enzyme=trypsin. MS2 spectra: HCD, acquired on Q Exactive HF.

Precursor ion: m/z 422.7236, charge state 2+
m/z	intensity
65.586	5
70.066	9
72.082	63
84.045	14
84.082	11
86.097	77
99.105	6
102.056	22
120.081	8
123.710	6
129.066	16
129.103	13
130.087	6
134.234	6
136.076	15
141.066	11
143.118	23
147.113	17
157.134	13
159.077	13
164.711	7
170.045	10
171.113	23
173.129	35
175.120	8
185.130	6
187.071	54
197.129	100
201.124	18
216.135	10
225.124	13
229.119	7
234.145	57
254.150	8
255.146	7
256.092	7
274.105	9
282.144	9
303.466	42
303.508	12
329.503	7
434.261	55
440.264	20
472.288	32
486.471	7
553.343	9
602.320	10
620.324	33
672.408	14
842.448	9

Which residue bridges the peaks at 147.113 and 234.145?
Peak-to-peak difference 87.032; matches serine (S), residue mass 87.032.

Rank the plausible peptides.
(-17.03)-QIGESISK (99%)

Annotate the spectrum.
84.045 a1 | 84.082 imm K-NH3 | 86.097 imm L/I | 102.056 imm E | 129.103 y1-H2O | 130.087 y1-NH3 | 143.118 internal-IG-CO | 147.113 y1 | 159.077 internal-GE-CO | 171.113 internal-IG | 173.129 internal-SI-CO | 187.071 internal-GE | 197.129 a2 | 201.124 internal-SI | 216.135 y2-H2O | 225.124 b2 | 234.145 y2 | 254.150 a3 | 256.092 internal-GES-H2O | 274.105 internal-GES | 282.144 b3 | 434.261 y4 | 602.320 y6-H2O | 620.324 y6

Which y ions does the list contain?
y1, y2, y4 and y6.

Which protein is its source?
Clathrin light chain (Clc, Q9VWA1), residues 145 to 152.